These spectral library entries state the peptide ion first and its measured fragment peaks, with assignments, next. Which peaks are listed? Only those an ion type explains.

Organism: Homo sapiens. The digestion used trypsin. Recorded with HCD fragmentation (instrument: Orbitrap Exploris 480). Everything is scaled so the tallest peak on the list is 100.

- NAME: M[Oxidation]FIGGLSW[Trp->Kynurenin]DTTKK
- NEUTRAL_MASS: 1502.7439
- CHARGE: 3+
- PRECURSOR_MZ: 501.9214
m/z,Intensität,Zuordnung
129.102,100,y1-H2O
267.116,83,a2
592.332,82,y5
869.437,63,y7
571.324,49,b6-CH4SO
120.081,42,imm(F)
477.304,34,y4
228.135,34,int(IGG)
782.403,33,y6
458.240,33,b5-CH4SO
147.113,32,y1
1096.565,32,y10
408.196,31,b3
548.784,30,y10++
295.111,26,b2
435.222,24,y7++
344.197,24,b3-CH4SO
230.150,23,y4-H2O++
275.208,23,y2
376.256,20,y3
522.239,16,b5
605.328,15,y11++
607.328,13,a6
315.166,13,int(GGLS)
383.192,13,y6-NH3++
765.383,12,y6-NH3
480.591,12,p-CH4SO+++
635.322,7,b6
1078.562,7,y10-H2O
Match confidence: good

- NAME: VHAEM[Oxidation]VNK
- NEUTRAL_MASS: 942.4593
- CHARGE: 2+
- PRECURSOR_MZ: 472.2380
m/z,Intensität,Zuordnung
237.135,100,b2
129.102,84,y1-H2O
422.703,84,y7++
390.704,61,y7-CH4SO++
643.340,60,y6-CH4SO
707.340,47,y6
147.113,41,y1
209.139,30,a2
844.392,28,y7
130.087,22,y1-NH3
261.156,21,y2
209.104,20,int(HA)
308.172,18,b3
584.251,17,b5
440.240,15,p-CH4SO++
348.123,13,int(AEM[Oxidation])
636.304,12,y5
827.368,11,y7-NH3
360.226,10,y3
683.316,8,b6
520.253,7,b5-CH4SO
Match confidence: firm